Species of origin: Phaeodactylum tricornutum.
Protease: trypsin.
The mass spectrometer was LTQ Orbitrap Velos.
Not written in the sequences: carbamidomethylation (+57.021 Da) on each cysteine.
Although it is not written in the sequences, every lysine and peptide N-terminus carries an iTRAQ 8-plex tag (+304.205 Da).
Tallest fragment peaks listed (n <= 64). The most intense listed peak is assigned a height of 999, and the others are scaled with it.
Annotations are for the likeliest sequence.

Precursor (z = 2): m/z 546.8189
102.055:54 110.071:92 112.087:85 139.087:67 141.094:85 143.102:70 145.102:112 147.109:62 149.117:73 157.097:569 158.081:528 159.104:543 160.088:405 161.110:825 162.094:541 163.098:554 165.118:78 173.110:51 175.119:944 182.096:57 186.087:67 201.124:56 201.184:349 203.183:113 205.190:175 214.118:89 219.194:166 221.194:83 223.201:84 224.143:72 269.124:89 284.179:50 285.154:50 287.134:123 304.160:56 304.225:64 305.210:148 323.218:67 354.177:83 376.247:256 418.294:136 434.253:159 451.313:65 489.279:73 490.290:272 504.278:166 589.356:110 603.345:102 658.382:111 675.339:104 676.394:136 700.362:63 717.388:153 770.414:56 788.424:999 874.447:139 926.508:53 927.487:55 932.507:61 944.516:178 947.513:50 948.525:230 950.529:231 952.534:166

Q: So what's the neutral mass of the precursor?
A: 1091.623 Da; that is (m/z − 1.00728) times 2.

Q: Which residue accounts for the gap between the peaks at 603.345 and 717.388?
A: The observed gap, 114.043, agrees with the residue mass of asparagine (N), 114.043.

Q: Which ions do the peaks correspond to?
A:
y1: 175.119
b2: 490.290
b1: 376.247
y4: 504.278
y6: 717.388
tag ion: 305.210
b4: 676.394
y2-NH3: 287.134
b4-H2O: 658.382
b3: 589.356
y5: 603.345
R-NH3 immonium: 112.087
y6-NH3: 700.362
y2: 304.160
E immonium: 102.055

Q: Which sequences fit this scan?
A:
1) ANVSIER, probability 0.99

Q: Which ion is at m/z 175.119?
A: The m/z 175.119 peak is y1, meaning the last residue (R), charge 1+.